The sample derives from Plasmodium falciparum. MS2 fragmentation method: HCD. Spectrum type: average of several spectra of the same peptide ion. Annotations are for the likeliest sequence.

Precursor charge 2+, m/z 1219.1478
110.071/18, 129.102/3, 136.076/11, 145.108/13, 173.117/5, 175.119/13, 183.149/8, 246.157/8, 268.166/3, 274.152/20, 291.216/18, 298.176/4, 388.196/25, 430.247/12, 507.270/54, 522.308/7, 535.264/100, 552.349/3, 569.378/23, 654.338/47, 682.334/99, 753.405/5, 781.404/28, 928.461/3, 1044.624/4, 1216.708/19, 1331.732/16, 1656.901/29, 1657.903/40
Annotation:
m/z 175.119: y1 +R
m/z 569.378: y5
m/z 1044.624: y9
m/z 1216.708: y11 +AT
m/z 1331.732: y12 +D
m/z 1656.901: y15 +PID
m/z 274.152: b1 +(itraq4)-E
m/z 388.196: b2 +N
m/z 535.264: b3 +F
m/z 682.334: b4 +F
m/z 781.404: b5 +V
m/z 552.349: y5-NH3
m/z 246.157: a1
m/z 507.270: a3
m/z 654.338: a4
m/z 753.405: a5
m/z 268.166: internal-VPA
m/z 298.176: internal-TVP
m/z 145.108: intact tag
m/z 1657.903: y15 13C
Best hit: (itraq4)-ENFFVPIDDATFQTVPALIR, 0.99
Theoretical neutral mass: 2436.2811 Da
Explained intensity: 87%
Order taken from the database: P6-D8, A10-T11, F12-V15, P16-I19